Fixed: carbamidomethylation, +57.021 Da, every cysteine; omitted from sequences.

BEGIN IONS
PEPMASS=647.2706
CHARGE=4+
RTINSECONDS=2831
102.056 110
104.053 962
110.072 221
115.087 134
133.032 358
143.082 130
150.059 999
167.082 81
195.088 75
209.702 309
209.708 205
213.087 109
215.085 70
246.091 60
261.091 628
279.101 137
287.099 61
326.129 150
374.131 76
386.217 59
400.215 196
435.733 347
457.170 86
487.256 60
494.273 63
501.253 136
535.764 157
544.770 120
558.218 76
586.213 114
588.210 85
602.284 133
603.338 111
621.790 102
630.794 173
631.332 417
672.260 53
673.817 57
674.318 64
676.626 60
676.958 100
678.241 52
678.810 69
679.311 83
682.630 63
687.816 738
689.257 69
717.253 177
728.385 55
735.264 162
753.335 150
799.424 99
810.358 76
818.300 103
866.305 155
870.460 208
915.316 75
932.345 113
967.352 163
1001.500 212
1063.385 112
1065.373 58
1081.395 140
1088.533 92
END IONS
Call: AALTHHPAAMSN[Deamidated]GNMNTMGHMMEM, high
Modified residues: deamidation on N12; Formula: C103H164N32O34S6; Calculated mass: 2585.0412 Da; Backbone bonds with an ion: 19 of 23; From protein: Cyclic AMP-responsive element-binding protein 5 (CREB5, Q02930); Position in protein: 238-261; Measured neutral mass: 2585.053 Da; Order taken from the database: L3-H5
Matched peaks: 102.056 imm E | 104.053 imm M | 110.072 imm H | 115.087 a2 | 143.082 b2 | 150.059 y1 | 195.088 int(GH) | 246.091 int(NM) | 261.091 y2-H2O | 279.101 y2 | 287.099 int(N[Deamidated]GN) | 326.129 int(MGH) | 374.131 int(SN[Deamidated]GN) | 400.215 b8(2+) | 435.733 b9(2+) | 457.170 int(MGHM) | 494.273 b5 | 501.253 b10(2+) | 535.764 b11-H2O(2+) | 544.770 b11(2+) | 602.284 b12(2+) | 603.338 a6 | 621.790 b13-H2O(2+) | 630.794 b13(2+) | 631.332 b6 | 678.241 y5 | 678.810 b14-H2O(2+) | 679.311 b14-H2O(2+)+i | 682.630 b20(3+) | 687.816 b14(2+) | 717.253 y6-H2O | 728.385 b7 | 735.264 y6 | 753.335 b15(2+) | 799.424 b8 | 810.358 b16(2+) | 866.305 y7 | 870.460 b9 | 967.352 y8 | 1001.500 b10 | 1063.385 y9-H2O | 1081.395 y9 | 1088.533 b11

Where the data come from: The sample derives from Homo sapiens. Recorded for this sample: strain: U2OS; material: cells; extract: SUMO-modified peptides enriched; method: Q Exactive HF, fractionated; fraction: fraction 4. Fragmentation | HCD.